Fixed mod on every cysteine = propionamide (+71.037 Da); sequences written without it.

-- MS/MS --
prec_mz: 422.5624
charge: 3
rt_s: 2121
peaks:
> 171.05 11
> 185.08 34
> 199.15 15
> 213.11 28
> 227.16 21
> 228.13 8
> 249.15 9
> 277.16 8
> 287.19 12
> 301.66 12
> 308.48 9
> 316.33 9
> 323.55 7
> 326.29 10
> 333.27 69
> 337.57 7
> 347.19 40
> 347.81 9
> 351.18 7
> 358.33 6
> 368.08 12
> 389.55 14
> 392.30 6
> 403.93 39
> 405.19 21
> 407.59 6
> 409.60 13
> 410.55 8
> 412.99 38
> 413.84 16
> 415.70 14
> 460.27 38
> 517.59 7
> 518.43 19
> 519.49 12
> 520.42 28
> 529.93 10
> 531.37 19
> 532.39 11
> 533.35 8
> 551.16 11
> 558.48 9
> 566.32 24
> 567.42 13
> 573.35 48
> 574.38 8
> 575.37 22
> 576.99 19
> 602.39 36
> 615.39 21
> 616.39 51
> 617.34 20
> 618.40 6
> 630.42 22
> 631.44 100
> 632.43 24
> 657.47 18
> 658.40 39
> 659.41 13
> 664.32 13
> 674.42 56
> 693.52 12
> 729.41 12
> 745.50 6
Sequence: KGDYSLAAELAK, 0.85
Formula: C56H92N14O19 | Calculated mass: 1264.6663 Da | Observed mass: 1264.665 Da
Fragment annotation: 301.66 -> y6(2+), 358.33 -> y7(2+), 403.93 -> b8(2+), 460.27 -> y4, 531.37 -> y5, 551.16 -> b5, 602.39 -> y6, 664.32 -> b6

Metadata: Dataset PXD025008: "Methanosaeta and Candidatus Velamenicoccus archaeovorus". The peptides result from digestion with trypsin. Fragmentation was carried out by CID, with LTQ Orbitrap Velos as the instrument. MS2 resolution: low (0.5 m/z tolerance).